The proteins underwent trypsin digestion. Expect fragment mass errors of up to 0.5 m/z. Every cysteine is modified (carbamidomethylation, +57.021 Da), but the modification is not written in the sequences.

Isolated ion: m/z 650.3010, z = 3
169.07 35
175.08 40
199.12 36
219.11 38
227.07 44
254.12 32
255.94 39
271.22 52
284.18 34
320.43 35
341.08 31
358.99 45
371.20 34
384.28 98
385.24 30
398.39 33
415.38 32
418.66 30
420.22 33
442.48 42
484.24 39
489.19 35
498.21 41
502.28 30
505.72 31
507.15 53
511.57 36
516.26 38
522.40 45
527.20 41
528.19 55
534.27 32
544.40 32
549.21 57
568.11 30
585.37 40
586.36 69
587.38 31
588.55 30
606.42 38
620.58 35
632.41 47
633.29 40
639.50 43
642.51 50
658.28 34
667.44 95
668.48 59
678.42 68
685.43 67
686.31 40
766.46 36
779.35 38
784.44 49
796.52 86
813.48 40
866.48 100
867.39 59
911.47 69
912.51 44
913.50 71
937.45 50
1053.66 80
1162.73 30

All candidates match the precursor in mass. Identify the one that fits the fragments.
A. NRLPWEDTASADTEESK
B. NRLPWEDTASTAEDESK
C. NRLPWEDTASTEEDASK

NRLPWEDTASTEEDASK, labeled C. Ion types: b and y; matched: 12 for A, 12 for B and 14 for C.

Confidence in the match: very strong, 99%
Fragment ions: 271.22 [b2]; 384.28 [b3]; 385.24 [b3 13C]; 420.22 [y4]; 507.15 [b8²⁺]; 549.21 [y5]; 568.11 [y11-H2O²⁺]; 667.44 [b5]; 678.42 [y6]; 779.35 [y7]; 796.52 [b6]; 866.48 [y8]; 867.39 [y8 13C]; 911.47 [b7]; 912.51 [b7 13C]; 937.45 [y9]